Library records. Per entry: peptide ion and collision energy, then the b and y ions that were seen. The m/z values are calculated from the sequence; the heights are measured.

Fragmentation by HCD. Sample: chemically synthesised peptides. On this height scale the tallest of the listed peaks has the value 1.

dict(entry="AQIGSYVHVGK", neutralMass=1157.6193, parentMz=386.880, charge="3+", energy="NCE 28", ms2=[(147.11, 0.098, "y1"), (152.10, 0.002, "y3^2+"), (200.10, 1.000, "b2"), (204.13, 0.301, "y2"), (220.63, 0.067, "y4^2+"), (270.17, 0.030, "y5^2+"), (303.20, 0.323, "y3"), (313.19, 0.034, "b3"), (351.70, 0.235, "y6^2+"), (395.22, 0.267, "y7^2+"), (423.73, 0.542, "y8^2+"), (440.26, 0.600, "y4"), (457.24, 0.003, "b5"), (480.27, 0.090, "y9^2+"), (539.33, 0.391, "y5"), (702.39, 0.225, "y6"), (789.43, 0.165, "y7"), (846.45, 0.514, "y8"), (856.43, 0.005, "b8")])

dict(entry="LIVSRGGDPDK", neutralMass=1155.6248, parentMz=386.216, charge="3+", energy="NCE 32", ms2=[(147.11, 0.420, "y1"), (227.18, 0.095, "b2"), (262.14, 0.381, "y2"), (359.19, 1.000, "y3"), (416.20, 0.046, "y8^2+"), (465.74, 0.270, "y9^2+"), (474.22, 0.033, "y4"), (522.28, 0.074, "y10^2+"), (588.26, 0.025, "y6"), (798.45, 0.008, "b8"), (831.40, 0.040, "y8"), (930.46, 0.015, "y9")])

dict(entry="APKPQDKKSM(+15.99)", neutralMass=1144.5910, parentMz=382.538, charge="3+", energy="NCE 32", ms2=[(166.05, 0.161, "y1"), (381.18, 0.183, "y3"), (425.21, 1.000, "y7^2+"), (489.26, 0.363, "y8^2+"), (509.28, 0.186, "y4"), (537.78, 0.149, "y9^2+"), (624.30, 0.209, "y5"), (752.36, 0.122, "y6"), (849.41, 0.670, "y7")])

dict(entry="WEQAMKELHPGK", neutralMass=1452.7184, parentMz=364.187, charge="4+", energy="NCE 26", ms2=[(147.11, 0.238, "y1"), (151.10, 0.411, "y3^2+"), (204.13, 0.265, "y2"), (219.63, 0.063, "y4^2+"), (276.17, 0.142, "y5^2+"), (301.19, 1.000, "y3"), (313.84, 0.033, "y8^3+"), (316.13, 0.028, "b2"), (337.52, 0.030, "y9^3+"), (404.74, 0.246, "y7^2+"), (423.22, 0.187, "y11^3+"), (436.54, 0.025, "b11^3+"), (438.25, 0.143, "y4"), (470.26, 0.148, "y8^2+"), (505.78, 0.281, "y9^2+"), (515.22, 0.031, "b4"), (551.33, 0.064, "y5"), (646.27, 0.024, "b5"), (680.37, 0.116, "y6"), (808.47, 0.038, "y7")])

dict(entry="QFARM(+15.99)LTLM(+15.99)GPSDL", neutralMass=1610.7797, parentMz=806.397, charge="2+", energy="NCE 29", ms2=[(132.10, 0.060, "y1"), (247.13, 0.088, "y2"), (276.13, 0.076, "b2"), (334.16, 0.056, "y3"), (347.17, 0.053, "b3"), (431.21, 0.704, "y4"), (432.72, 0.040, "b7^2+"), (488.24, 1.000, "y5"), (503.27, 0.081, "b4"), (562.78, 0.082, "b9^2+"), (591.29, 0.089, "b10^2+"), (633.32, 0.022, "y11^2+"), (635.27, 0.384, "y6"), (639.82, 0.028, "b11^2+"), (650.31, 0.082, "b5"), (683.34, 0.023, "b12^2+"), (740.85, 0.087, "b13^2+"), (748.35, 0.127, "y7"), (763.39, 0.262, "b6"), (849.40, 0.061, "y8"), (864.44, 0.333, "b7"), (977.52, 0.580, "b8"), (1124.56, 0.757, "b9"), (1181.58, 0.332, "b10"), (1265.62, 0.035, "y11"), (1336.66, 0.064, "y12"), (1365.67, 0.029, "b12")])

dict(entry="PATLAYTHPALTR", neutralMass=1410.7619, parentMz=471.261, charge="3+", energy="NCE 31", ms2=[(169.10, 0.440, "b2"), (175.12, 0.111, "y1"), (270.14, 0.135, "b3"), (279.17, 0.177, "y5^2+"), (347.70, 0.146, "y6^2+"), (383.23, 0.046, "b4"), (389.25, 0.068, "y3"), (398.23, 0.073, "y7^2+"), (428.22, 0.065, "b8^2+"), (454.27, 0.033, "b5"), (460.29, 0.098, "y4"), (479.76, 0.184, "y8^2+"), (515.28, 0.333, "y9^2+"), (557.34, 1.000, "y5"), (571.82, 0.182, "y10^2+"), (622.34, 0.286, "y11^2+"), (657.86, 0.212, "y12^2+"), (694.40, 0.230, "y6"), (718.38, 0.034, "b7"), (795.45, 0.222, "y7"), (958.51, 0.173, "y8"), (1029.55, 0.179, "y9")])

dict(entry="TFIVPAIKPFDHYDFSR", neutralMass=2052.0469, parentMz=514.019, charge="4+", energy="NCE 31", ms2=[(175.12, 0.017, "y1"), (249.12, 0.172, "b2"), (344.16, 0.003, "y5^2+"), (362.21, 0.034, "b3"), (395.18, 0.005, "y9^3+"), (409.22, 0.078, "y3"), (412.69, 0.055, "y6^2+"), (437.88, 0.004, "y10^3+"), (461.28, 0.006, "b4"), (470.20, 0.013, "y7^2+"), (475.57, 0.002, "y11^3+"), (499.25, 0.030, "y12^3+"), (524.25, 0.083, "y4"), (531.60, 1.000, "y13^3+"), (543.74, 0.015, "y8^2+"), (564.62, 0.065, "y14^3+"), (592.26, 0.247, "y9^2+"), (602.32, 0.002, "y15^3+"), (629.37, 0.002, "b6"), (656.31, 0.130, "y10^2+"), (687.31, 0.085, "y5"), (712.85, 0.070, "y11^2+"), (748.37, 0.088, "y12^2+"), (796.90, 0.359, "y13^2+"), (824.37, 0.067, "y6"), (846.43, 0.023, "y14^2+"), (939.40, 0.016, "y7"), (1086.46, 0.012, "y8"), (1183.52, 0.205, "y9"), (1311.61, 0.017, "y10"), (1424.70, 0.005, "y11")])

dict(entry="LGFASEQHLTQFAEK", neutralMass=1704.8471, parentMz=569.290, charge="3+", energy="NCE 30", ms2=[(147.11, 0.276, "y1"), (171.11, 0.313, "b2"), (276.16, 0.063, "y2"), (318.18, 0.102, "b3"), (347.19, 0.108, "y3"), (389.22, 0.032, "b4"), (487.26, 0.057, "y8^2+"), (494.26, 0.080, "y4"), (542.77, 0.060, "b10^2+"), (551.29, 0.108, "y9^2+"), (606.80, 0.050, "b11^2+"), (622.32, 0.039, "y5"), (659.33, 0.502, "y11^2+"), (694.84, 0.687, "y12^2+"), (723.37, 0.165, "y6"), (768.38, 0.391, "y13^2+"), (796.89, 1.000, "y14^2+"), (836.45, 0.136, "y7"), (870.41, 0.051, "b8"), (973.51, 0.133, "y8"), (1317.64, 0.040, "y11")])

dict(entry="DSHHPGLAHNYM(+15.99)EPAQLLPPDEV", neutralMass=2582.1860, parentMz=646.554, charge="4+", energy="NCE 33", ms2=[(118.09, 0.291, "y1"), (247.13, 0.037, "y2"), (340.13, 0.140, "b3"), (459.21, 0.145, "y4"), (459.53, 0.053, "b12^3+"), (477.18, 0.251, "b4"), (502.55, 0.126, "b13^3+"), (533.74, 0.035, "b10^2+"), (534.90, 0.157, "b14^3+"), (556.26, 1.000, "y5"), (558.58, 0.035, "b15^3+"), (601.26, 0.055, "b16^3+"), (615.28, 0.069, "b11^2+"), (669.35, 0.028, "y6"), (688.79, 0.110, "b12^2+"), (753.31, 0.565, "b13^2+"), (801.84, 0.037, "b14^2+"), (815.38, 0.052, "b8"), (837.36, 0.293, "b15^2+"), (901.39, 0.461, "b16^2+"), (957.93, 0.166, "b17^2+"), (1014.47, 0.033, "b18^2+")])

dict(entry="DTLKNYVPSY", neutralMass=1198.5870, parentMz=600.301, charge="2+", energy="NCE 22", ms2=[(182.08, 0.168, "y1"), (217.08, 0.019, "b2"), (269.11, 0.040, "y2"), (366.17, 1.000, "y3"), (417.72, 0.028, "b7^2+"), (458.26, 0.009, "b4"), (465.23, 0.024, "y4"), (466.25, 0.024, "b8^2+"), (492.26, 0.008, "y8^2+"), (509.76, 0.018, "b9^2+"), (572.30, 0.010, "b5"), (735.37, 0.082, "b6"), (834.44, 0.663, "b7"), (870.44, 0.017, "y7"), (983.52, 0.012, "y8"), (1018.52, 0.040, "b9")])

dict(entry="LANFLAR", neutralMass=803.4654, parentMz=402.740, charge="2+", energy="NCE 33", ms2=[(175.12, 0.561, "y1"), (185.13, 0.364, "b2"), (246.16, 0.190, "y2"), (299.17, 0.090, "b3"), (359.24, 0.233, "y3"), (506.31, 0.247, "y4"), (620.35, 1.000, "y5"), (691.39, 0.701, "y6")])

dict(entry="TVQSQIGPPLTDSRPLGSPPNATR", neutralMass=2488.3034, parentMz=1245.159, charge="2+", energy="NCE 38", ms2=[(175.12, 0.622, "y1"), (201.12, 0.236, "b2"), (276.17, 0.109, "y2"), (329.18, 0.438, "b3"), (347.20, 0.081, "y3"), (416.21, 0.177, "b4"), (544.27, 0.113, "b5"), (558.30, 0.083, "y5"), (626.84, 1.000, "y12^2+"), (655.35, 0.655, "y6"), (657.36, 0.060, "b6"), (684.35, 0.041, "y13^2+"), (742.38, 0.102, "y7"), (799.41, 0.156, "y8"), (888.47, 0.092, "y17^2+"), (916.98, 0.080, "y18^2+"), (917.99, 0.130, "b18^2+"), (1009.54, 0.511, "y10"), (1237.64, 0.225, "b12"), (1252.68, 0.269, "y12")])